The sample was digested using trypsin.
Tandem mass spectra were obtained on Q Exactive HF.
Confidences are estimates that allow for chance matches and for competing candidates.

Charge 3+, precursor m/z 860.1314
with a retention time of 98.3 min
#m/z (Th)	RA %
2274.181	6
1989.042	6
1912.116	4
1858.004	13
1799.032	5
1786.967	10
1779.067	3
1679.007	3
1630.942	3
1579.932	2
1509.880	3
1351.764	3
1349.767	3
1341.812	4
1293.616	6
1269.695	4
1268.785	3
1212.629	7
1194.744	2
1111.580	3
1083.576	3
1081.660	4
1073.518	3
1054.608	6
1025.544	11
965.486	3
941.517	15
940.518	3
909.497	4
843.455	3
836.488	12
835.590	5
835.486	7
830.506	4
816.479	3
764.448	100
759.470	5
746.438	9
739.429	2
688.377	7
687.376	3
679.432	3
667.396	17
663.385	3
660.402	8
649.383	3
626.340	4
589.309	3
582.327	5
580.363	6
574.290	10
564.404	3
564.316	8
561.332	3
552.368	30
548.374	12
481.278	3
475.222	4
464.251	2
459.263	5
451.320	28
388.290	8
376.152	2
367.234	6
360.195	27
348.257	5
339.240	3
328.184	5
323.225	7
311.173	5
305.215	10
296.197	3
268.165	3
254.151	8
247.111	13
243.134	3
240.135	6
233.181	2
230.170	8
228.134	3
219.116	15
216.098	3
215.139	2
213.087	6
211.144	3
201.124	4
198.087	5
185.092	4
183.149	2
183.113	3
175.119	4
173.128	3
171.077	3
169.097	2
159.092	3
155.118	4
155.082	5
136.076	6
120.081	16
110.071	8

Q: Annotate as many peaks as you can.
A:
- 451.32: y1 +K[TMTpro]
- 552.37: y2 +T
- 667.40: y3 +D
- 764.45: y4 +P
- 835.49: y5 +A
- 247.11: b2 +M[Oxidation]V
- 360.20: b3 +L
- 459.26: b4 +V
- 574.29: b5 +D
- 687.38: b6 +L
- 940.52: b9 +PGV
- 649.38: y3-H2O
- 746.44: y4-H2O
- 183.11: b2-CH4SO
- 296.20: b3-CH4SO
- 219.12: a2
- 254.15: int(PGV)
- 268.17: int(LPG)
- 367.23: int(LPGV)
- 481.28: int(PGVIN)
- 582.33: int(PGVINT)
- 305.22: tag ion

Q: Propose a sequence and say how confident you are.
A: M[Oxidation]VLVDLPGVINTVTSGMAPDTK[TMTpro] (prob. 0.99)

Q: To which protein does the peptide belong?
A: Dynamin-like GTPase OPA1, mitochondrial (Opa1, Q2TA68), residues 394 to 415.

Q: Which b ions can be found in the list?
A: b2, b3, b4, b5, b6 and b9.

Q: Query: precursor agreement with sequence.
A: A theoretical m/z of 860.1312 puts the error at +0.2 ppm.